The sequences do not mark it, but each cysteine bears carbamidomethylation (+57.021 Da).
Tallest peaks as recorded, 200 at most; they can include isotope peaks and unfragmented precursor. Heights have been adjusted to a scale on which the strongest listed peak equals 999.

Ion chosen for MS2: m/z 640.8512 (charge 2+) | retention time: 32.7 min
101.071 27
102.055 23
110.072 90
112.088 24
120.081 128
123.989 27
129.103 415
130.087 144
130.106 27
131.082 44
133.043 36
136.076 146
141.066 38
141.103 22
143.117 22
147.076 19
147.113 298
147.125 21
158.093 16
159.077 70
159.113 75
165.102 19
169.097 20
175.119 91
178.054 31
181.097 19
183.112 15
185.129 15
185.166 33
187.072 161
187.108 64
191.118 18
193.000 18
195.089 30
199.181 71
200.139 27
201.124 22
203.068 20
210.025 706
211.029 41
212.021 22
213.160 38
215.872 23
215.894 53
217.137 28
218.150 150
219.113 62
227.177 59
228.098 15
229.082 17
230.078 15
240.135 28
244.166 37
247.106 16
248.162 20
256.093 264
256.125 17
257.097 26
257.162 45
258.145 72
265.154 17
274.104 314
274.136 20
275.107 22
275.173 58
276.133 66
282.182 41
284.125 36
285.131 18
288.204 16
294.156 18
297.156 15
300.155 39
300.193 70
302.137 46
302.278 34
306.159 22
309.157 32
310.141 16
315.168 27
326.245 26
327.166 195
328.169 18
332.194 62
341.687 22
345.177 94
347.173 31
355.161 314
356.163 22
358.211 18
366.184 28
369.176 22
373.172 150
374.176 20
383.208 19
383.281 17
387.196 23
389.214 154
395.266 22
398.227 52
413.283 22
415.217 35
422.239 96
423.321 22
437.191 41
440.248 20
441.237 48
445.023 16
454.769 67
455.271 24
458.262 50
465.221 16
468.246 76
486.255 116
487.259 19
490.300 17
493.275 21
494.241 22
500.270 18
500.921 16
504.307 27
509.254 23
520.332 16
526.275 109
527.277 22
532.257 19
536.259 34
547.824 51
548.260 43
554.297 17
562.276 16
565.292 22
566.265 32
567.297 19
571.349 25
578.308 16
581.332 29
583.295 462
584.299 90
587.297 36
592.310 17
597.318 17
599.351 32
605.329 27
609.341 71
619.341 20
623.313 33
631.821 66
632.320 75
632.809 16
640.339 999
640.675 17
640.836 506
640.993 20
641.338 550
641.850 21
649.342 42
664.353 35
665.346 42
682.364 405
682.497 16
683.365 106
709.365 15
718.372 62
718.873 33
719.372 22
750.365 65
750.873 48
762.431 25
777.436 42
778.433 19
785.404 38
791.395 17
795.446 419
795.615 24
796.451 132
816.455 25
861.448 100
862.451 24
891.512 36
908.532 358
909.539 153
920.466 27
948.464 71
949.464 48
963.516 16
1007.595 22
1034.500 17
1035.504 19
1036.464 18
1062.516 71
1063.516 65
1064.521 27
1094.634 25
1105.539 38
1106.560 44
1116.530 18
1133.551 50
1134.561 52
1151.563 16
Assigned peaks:
* 147.113 = y1
* 218.150 = y2
* 332.194 = y3
* 389.214 = y4
* 526.275 = y5
* 583.295 = y6
* 682.364 = y7
* 341.687 = y7²⁺
* 795.446 = y8
* 398.227 = y8²⁺
* 908.532 = y9
* 454.769 = y9²⁺
* 1007.595 = y10
* 504.307 = y10²⁺
* 1094.634 = y11
* 547.824 = y11²⁺
* 605.329 = y12²⁺
* 187.072 = b2
* 274.104 = b3
* 373.172 = b4
* 486.255 = b5
* 129.103 = y1-H2O
* 130.087 = y1-NH3
* 200.139 = y2-H2O
* 201.124 = y2-NH3
* 315.168 = y3-NH3
* 566.265 = y6-NH3
* 891.512 = y9-NH3
* 256.093 = b3-H2O
* 355.161 = b4-H2O
* 468.246 = b5-H2O
* 581.332 = b6-H2O
* 159.077 = a2
* 345.177 = a4
* 458.262 = a5
* 159.113 = int. SV-CO
* 169.097 = int. SV-H2O
* 185.166 = int. VL-CO
* 187.108 = int. SV
* 195.089 = int. GH
* 199.181 = int. LL-CO
* 203.068 = int. DS
* 213.160 = int. VL
* 227.177 = int. LL
* 282.182 = int. SVL-H2O
* 284.125 = int. DSV-H2O
* 294.156 = int. VGH
* 300.193 = int. SVL
* 302.137 = int. DSV
* 326.245 = int. VLL
* 415.217 = int. DSVL
* 110.072 = imm. H
* 130.106 = y1-H2O M+1
* 257.097 = b3-H2O M+1
* 275.107 = b3 M+1
* 356.163 = b4-H2O M+1
* 374.176 = b4 M+1
* 455.271 = y9²⁺ M+1
* 487.259 = b5 M+1
* 527.277 = y5 M+1
* 584.299 = y6 M+1
* 683.365 = y7 M+1
* 796.451 = y8 M+1
* 909.539 = y9 M+1
Peptide: ADSVLLVGHGNAK, probability 99%
Mods: none; Formula: C55H93N17O18; Theoretical neutral mass: 1279.6884 Da; Precursor mass error: -0.5 ppm; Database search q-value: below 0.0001; Protein's organism: Ectocarpus siliculosus

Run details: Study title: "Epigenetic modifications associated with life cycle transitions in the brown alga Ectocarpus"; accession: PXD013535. The sample is from Ectocarpus siliculosus. Sample details: strain: Ec32; material: histones from isolated nuclei; extract: acid-extracted histones, SDS-PAGE gel band, protease digest. Protein cleavage by trypsin. The peptide ions were fragmented by HCD; the mass spectrometer was Q Exactive HF-X.